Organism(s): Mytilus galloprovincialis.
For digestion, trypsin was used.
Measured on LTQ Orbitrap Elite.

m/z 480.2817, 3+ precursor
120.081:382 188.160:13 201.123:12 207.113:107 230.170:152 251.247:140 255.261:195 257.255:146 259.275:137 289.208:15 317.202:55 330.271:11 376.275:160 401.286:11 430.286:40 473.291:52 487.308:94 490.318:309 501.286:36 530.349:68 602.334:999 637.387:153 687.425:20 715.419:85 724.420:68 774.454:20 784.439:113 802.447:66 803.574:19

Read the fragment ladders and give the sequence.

The precursor, m/z 480.2817 with charge state 3+, has neutral mass 1437.823 Da.

y series, C-terminal residue first, counted from water plus a proton (19.018):
y1 376.275: +357.257 = K(+229.16)
y2 490.318: +114.043 = N
y3 637.387: +147.069 = F
y4 724.420: +87.033 = S
Gap between the last y ion and the whole peptide (MH+): 714.41 = an unassigned stretch

The b series goes from the N-terminus, and its starting value is a proton (1.007):
b1 317.202: +316.195 = S with the terminal +229.16
b2 430.286: +113.084 = L/I
b3 487.308: +57.022 = G
b4 602.334: +115.026 = D
b5 715.419: +113.085 = L/I
b6 802.447: +87.028 = S
Gap from the last b ion to MH+ - H2O: 618.37 = an unassigned stretch

Assigned peptide (+229.16)-SLGDISFNK(+229.16), theoretical mass 1437.823 Da. The steps do not tell L from I, so the letters chosen there are not shown by the ladders.

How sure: 99%
Identified fragments: 120.081 (F immonium), 201.123 (int. IS), 230.170 (intact tag), 289.208 (a1), 317.202 (b1), 376.275 (y1), 430.286 (b2), 473.291 (y2-NH3), 487.308 (b3), 490.318 (y2), 602.334 (b4), 637.387 (y3), 687.425 (a5), 715.419 (b5), 724.420 (y4), 774.454 (a6), 784.439 (b6-H2O), 802.447 (b6)